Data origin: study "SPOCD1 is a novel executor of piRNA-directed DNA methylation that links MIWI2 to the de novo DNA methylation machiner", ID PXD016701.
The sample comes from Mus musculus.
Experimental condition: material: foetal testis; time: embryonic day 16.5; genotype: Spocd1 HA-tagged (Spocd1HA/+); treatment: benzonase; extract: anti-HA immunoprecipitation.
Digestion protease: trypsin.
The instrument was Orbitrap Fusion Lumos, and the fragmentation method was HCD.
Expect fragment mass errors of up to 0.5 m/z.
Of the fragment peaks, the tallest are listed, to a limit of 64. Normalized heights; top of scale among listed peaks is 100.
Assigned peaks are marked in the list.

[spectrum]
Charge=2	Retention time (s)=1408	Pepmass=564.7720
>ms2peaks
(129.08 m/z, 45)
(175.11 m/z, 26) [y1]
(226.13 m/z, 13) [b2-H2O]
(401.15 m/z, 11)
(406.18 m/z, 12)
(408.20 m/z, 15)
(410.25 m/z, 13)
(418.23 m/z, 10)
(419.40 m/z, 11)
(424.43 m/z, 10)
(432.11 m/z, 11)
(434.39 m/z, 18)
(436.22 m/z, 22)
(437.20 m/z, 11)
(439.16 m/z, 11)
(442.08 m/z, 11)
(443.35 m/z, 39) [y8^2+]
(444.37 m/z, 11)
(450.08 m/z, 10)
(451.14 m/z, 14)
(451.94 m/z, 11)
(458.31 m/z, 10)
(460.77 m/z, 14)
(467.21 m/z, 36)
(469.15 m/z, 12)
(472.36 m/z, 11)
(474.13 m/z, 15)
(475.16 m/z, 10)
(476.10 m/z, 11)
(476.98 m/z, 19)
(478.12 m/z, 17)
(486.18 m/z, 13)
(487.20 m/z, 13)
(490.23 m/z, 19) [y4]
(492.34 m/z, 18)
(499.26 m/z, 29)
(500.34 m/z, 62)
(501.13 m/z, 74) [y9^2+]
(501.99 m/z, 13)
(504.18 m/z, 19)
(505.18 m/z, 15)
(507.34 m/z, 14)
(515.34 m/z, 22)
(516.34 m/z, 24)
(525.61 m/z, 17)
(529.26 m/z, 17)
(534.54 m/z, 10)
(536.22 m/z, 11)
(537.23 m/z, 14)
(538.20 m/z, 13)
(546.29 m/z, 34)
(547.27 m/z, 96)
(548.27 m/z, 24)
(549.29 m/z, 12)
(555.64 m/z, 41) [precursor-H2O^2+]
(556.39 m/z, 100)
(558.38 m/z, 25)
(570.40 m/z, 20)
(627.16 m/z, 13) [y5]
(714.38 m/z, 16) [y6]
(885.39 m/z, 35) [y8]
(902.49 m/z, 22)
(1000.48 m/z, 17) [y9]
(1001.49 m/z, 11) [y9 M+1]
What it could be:
  KDGNSHSVER	0.99
Chemical formula: C44H73N17O18 | Calculated monoisotopic mass: 1127.5319 Da | Explained intensity: 22% | Protein match: Pre-B-cell leukemia transcription factor-interacting protein 1 (Pbxip1, Q3TVI8) | Taxon: Mus musculus